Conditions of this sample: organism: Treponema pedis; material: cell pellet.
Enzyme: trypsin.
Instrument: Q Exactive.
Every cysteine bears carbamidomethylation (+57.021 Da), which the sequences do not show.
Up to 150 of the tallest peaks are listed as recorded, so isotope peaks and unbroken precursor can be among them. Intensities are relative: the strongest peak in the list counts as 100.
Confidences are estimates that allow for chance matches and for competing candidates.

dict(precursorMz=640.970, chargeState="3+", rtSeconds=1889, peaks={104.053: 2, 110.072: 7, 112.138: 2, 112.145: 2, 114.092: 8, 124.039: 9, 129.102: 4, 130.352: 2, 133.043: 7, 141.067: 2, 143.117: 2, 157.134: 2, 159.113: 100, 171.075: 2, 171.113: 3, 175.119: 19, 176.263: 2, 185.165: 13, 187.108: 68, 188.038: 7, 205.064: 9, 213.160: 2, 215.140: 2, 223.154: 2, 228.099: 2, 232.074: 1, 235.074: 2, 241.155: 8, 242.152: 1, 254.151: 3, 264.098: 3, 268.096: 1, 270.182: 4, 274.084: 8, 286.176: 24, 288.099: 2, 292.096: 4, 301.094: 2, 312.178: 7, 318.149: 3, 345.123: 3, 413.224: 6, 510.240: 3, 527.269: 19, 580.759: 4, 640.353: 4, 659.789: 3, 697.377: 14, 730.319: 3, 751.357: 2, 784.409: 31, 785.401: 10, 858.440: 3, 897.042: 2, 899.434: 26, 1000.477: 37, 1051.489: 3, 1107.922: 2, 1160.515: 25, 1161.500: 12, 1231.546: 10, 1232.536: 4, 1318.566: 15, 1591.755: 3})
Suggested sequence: SVVLGM(+15.99)SACTDSGINTHR
Reliability: very high
Alternative assignments: none
Intensity explained: 80%
Cleavages seen: 13 of 17
Neutral mass: 1919.888 Da
Order taken from the database: S1-V2, L4-M6, G13-I14
Assignments: y1 at 175.119 | y2 at 312.178 | y3 at 413.224 | y4 at 527.269 | y6 at 697.377 | y7 at 784.409 | y8 at 899.434 | y9 at 1000.477 | y10 at 1160.515 | y10(2+) at 580.759 | y11 at 1231.546 | y12 at 1318.566 | y12(2+) at 659.789 | b2 at 187.108 | b3 at 286.176 | y4-NH3 at 510.240 | a2 at 159.113 | internal LG-CO at 143.117 | internal LG at 171.113 | internal VL-CO at 185.165 | internal GM(+15.99) at 205.064 | internal VL at 213.160 | internal AC at 232.074 | internal M(+15.99)S at 235.074 | internal VLG at 270.182 | internal GM(+15.99)S-H2O at 274.084 | internal GM(+15.99)S at 292.096 | internal LGM(+15.99) at 318.149 | immonium M at 104.053 | immonium H at 110.072 | immonium C(cam) at 133.043